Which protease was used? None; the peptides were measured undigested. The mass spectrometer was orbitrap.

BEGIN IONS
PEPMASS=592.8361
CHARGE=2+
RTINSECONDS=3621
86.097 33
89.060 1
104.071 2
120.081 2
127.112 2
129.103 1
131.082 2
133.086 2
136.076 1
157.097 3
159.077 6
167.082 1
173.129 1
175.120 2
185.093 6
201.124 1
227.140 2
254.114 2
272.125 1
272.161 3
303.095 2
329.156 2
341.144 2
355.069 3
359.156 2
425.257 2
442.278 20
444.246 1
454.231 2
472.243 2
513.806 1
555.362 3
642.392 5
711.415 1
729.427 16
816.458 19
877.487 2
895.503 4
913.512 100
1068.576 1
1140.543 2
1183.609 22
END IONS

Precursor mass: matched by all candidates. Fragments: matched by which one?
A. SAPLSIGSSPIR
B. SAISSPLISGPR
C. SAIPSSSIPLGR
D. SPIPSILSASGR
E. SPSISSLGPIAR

Candidate C.

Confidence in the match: 99%
Peak assignments:
86.097  immonium L/I
131.082  a2
157.097  int. PS-CO
159.077  b2
167.082  int. PS-H2O
173.129  int. SI-CO
175.120  y1
185.093  int. PS
201.124  int. SI
254.114  int. PSS-H2O
272.125  int. PSS
272.161  b3
359.156  int. PSSS
442.278  y4
472.243  int. PSSSI
513.806  y10++
555.362  y5
642.392  y6
711.415  y7-H2O
729.427  y7
816.458  y8
895.503  y9-H2O
913.512  y9